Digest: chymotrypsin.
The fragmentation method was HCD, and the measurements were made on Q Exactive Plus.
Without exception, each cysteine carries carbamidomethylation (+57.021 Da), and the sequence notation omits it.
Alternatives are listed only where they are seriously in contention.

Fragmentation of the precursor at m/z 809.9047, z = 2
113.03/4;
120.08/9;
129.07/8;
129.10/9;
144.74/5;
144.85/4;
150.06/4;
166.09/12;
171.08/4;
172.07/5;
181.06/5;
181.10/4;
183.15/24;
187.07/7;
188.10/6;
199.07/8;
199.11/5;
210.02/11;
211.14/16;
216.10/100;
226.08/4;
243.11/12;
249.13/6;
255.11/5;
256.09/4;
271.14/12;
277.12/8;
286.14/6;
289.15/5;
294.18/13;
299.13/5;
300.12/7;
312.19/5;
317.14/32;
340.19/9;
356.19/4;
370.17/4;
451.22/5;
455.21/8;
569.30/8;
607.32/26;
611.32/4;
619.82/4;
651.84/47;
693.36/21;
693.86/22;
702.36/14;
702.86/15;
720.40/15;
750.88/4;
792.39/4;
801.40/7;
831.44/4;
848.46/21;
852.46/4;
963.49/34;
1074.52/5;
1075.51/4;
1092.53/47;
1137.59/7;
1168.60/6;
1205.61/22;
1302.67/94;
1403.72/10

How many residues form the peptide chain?
Peptide length = 14 residues.

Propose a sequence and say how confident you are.
TNTPLEDQLRVGEF - 99%

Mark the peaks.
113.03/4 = ?;
120.08/9 = F immonium;
129.07/8 = ?;
129.10/9 = ?;
144.74/5 = ?;
144.85/4 = ?;
150.06/4 = ?;
166.09/12 = y1;
171.08/4 = ?;
172.07/5 = ?;
181.06/5 = ?;
181.10/4 = internal TP-H2O;
183.15/24 = internal PL-CO;
187.07/7 = internal GE;
188.10/6 = a2;
199.07/8 = b2-NH3;
199.11/5 = internal TP;
210.02/11 = ?;
211.14/16 = internal PL;
216.10/100 = b2;
226.08/4 = ?;
243.11/12 = ?;
249.13/6 = ?;
255.11/5 = ?;
256.09/4 = ?;
271.14/12 = ?;
277.12/8 = y2-H2O;
286.14/6 = internal VGE;
289.15/5 = a3;
294.18/13 = internal TPL-H2O;
299.13/5 = b3-H2O;
300.12/7 = b3-NH3;
312.19/5 = internal TPL;
317.14/32 = b3;
340.19/9 = internal PLE;
356.19/4 = ?;
370.17/4 = ?;
451.22/5 = y4;
455.21/8 = internal PLED;
569.30/8 = ?;
607.32/26 = y5;
611.32/4 = ?;
619.82/4 = ?;
651.84/47 = y11²⁺;
693.36/21 = y12-H2O²⁺;
693.86/22 = y12-H2O²⁺ M+1;
702.36/14 = y12²⁺;
702.86/15 = y12²⁺ M+1;
720.40/15 = y6;
750.88/4 = y13-NH3²⁺;
792.39/4 = ?;
801.40/7 = ?;
831.44/4 = y7-NH3;
848.46/21 = y7;
852.46/4 = ?;
963.49/34 = y8;
1074.52/5 = y9-H2O;
1075.51/4 = y9-NH3;
1092.53/47 = y9;
1137.59/7 = ?;
1168.60/6 = b10;
1205.61/22 = y10;
1302.67/94 = y11;
1403.72/10 = y12